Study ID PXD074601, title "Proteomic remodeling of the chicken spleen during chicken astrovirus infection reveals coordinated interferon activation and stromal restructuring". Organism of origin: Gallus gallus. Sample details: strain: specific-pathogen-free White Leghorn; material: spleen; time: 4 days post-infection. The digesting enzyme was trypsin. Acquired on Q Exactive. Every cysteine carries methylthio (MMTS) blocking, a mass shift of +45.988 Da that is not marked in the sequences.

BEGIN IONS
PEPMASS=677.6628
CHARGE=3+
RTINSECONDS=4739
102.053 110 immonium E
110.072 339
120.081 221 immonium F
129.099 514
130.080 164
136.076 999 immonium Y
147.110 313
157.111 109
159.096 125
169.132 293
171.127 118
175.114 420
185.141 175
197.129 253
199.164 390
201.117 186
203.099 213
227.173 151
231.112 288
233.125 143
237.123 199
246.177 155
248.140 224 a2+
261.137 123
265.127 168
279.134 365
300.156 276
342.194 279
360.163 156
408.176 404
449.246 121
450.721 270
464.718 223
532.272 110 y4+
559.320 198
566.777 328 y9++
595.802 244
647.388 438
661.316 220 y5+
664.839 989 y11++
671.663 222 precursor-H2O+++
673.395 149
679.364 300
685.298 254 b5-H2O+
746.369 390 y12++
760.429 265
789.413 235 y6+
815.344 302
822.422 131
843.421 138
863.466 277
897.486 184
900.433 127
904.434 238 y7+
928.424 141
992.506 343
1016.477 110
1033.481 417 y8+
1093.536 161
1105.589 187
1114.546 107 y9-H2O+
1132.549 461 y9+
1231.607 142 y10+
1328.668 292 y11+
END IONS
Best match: QFTYYPVVEDKEEVER (confidence 99%)
Mods: none | Molecular formula: C92H135N21O31 | Calculated monoisotopic mass: 2029.9633 Da | Intensity explained: 36% | Cleavages seen: 9 of 15 | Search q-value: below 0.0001 | Protein match: Nuclear factor NF-kappa-B p100 subunit (NFKB2, P98150) | Residues: 321-336 | Observed mass: 2029.967 Da | Order not shown by the fragments: Q1-Y4, E13-R16